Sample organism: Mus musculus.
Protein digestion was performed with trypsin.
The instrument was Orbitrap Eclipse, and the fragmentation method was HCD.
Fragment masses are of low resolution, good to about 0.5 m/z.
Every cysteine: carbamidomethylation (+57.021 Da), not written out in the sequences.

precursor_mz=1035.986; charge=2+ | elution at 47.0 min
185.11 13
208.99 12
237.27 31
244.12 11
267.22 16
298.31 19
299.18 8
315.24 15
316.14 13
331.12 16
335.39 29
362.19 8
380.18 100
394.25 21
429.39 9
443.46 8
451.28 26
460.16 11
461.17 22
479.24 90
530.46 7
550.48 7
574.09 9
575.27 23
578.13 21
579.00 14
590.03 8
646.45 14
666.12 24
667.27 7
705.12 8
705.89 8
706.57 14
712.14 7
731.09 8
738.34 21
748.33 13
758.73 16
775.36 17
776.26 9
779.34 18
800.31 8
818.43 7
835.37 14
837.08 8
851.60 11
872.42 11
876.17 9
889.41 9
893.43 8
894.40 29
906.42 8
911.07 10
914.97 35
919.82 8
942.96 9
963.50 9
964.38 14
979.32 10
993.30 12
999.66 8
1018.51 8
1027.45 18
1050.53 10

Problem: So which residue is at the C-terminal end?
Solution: K = lysine.

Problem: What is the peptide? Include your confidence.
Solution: {"LEHVVQEENVDISEDGMK": "high"}

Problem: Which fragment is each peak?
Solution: y3 335.39, y6 666.12, y7 779.34, y8 894.40, y9 993.30, y16^2 914.97, b3 380.18, b4 479.24, b5 578.13, b6 706.57, b7 835.37, b8 964.38, b3-H2O 362.19, b4-H2O 461.17, b7-NH3 818.43, a4 451.28, a5 550.48, y6 isotope 667.27